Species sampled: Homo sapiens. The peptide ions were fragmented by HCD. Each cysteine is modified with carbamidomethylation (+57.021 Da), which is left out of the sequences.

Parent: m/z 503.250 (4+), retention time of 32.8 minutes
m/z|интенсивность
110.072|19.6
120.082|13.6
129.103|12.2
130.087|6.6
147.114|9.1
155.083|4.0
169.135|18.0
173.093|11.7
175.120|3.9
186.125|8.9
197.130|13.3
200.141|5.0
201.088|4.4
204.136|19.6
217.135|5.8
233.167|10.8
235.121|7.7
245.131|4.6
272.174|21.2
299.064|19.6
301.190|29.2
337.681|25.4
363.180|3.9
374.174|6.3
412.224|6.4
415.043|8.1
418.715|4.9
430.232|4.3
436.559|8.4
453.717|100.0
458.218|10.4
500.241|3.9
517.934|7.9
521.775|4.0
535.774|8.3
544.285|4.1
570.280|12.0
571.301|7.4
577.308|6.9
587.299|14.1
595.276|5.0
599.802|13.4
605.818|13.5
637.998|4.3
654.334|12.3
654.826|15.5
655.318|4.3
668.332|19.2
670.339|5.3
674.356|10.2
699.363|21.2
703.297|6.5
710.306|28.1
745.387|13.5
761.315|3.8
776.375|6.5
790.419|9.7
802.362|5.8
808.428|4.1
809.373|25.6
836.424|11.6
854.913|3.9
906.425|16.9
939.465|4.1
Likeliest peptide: RWDLQHPHQHPFEPGK isolated at M+1
Confidence: very likely, 90%
PTMs: none
Formula: C92H129N29O23
Calculated monoisotopic mass: 2007.9816 Da
Intensity explained: 43%
Cleavages seen: 12 of 15
Neutral mass: 2008.971 Da (M+1 peak)
Peak labels: 110.072 -> imm H, 120.082 -> imm F, 129.103 -> y(1)-18, 130.087 -> y(1)-17, 147.114 -> y(1), 186.125 -> y(2)-18, 204.136 -> y(2), 301.190 -> y(3), 337.681 -> y(6)(2+), 363.180 -> internal QHP, 374.174 -> internal PFE, 412.224 -> y(4)-18, 418.715 -> b(6)(2+), 430.232 -> y(4), 458.218 -> b(3), 500.241 -> internal QHPH, 517.934 -> y(13)(3+), 535.774 -> b(8)(2+), 570.280 -> b(13)(3+), 571.301 -> b(4), 577.308 -> y(5), 587.299 -> y(10)(2+), 599.802 -> b(9)(2+), 668.332 -> b(10)(2+), 670.339 -> p(3+), 674.356 -> y(6), 699.363 -> b(5), 808.428 -> a(6), 836.424 -> b(6), 854.913 -> b(13)(2+)